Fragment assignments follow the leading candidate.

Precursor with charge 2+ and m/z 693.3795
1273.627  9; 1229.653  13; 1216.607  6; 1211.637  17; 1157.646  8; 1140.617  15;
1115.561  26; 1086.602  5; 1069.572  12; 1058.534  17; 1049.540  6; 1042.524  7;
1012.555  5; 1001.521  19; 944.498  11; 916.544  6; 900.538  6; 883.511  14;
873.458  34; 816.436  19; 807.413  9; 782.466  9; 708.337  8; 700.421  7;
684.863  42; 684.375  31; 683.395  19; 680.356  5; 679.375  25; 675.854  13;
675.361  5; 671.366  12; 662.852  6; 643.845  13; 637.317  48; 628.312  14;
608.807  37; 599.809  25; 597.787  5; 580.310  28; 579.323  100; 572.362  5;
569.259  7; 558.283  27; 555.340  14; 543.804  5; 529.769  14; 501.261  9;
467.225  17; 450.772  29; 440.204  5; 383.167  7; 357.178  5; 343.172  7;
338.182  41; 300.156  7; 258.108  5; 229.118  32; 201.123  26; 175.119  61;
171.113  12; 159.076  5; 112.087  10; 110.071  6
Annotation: 175.119 [y_1], 572.362 [y_5], 700.421 [y_6], 900.538 [y_8], 450.772 [y_8++], 1086.602 [y_10], 543.804 [y_10++], 1157.646 [y_11], 579.323 [y_11++], 643.845 [y_12++], 229.118 [b_2], 300.156 [b_3], 357.178 [b_4], 1211.637 [b_12], 555.340 [y_5-NH3], 683.395 [y_6-NH3], 782.466 [y_7-NH3], 883.511 [y_8-NH3], 1012.555 [y_9-NH3], 1069.572 [y_10-NH3], 1140.617 [y_11-NH3], 569.259 [b_6-H2O], 201.123 [a_2], 684.375 [precursor-H2O++], 684.863 [precursor-NH3++], 258.108 [internal-EAG], 112.087 [imm(R-NH3)]
Best hit: VEAGETVQGALRR
P(correct): 99%
Could also be: none close
Modifications: none | Formula: C57H100N20O20 | Monoisotopic mass: 1384.7423 Da | Bond coverage: 8 of 12 | Taxon: Frankia alni | Precursor neutral mass: 1384.744 Da
Another precursor seems to contribute: IGTGGGAGHVIEYR [z=2] - 171.113 [b_2], 338.182 [y_2], 467.225 [y_3], 580.310 [y_4], 679.375 [y_5], 708.337 [b_9], 807.413 [b_10], 816.436 [y_6], 873.458 [y_7], 944.498 [y_8], 1001.521 [y_9], 1049.540 [b_12], 1058.534 [y_10], 1115.561 [y_11], 1216.607 [y_12], 1273.627 [y_13]

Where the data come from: The sample under study is from Frankia alni ACN14a. Protease for the digest: trypsin. The instrument in this experiment was Q Exactive.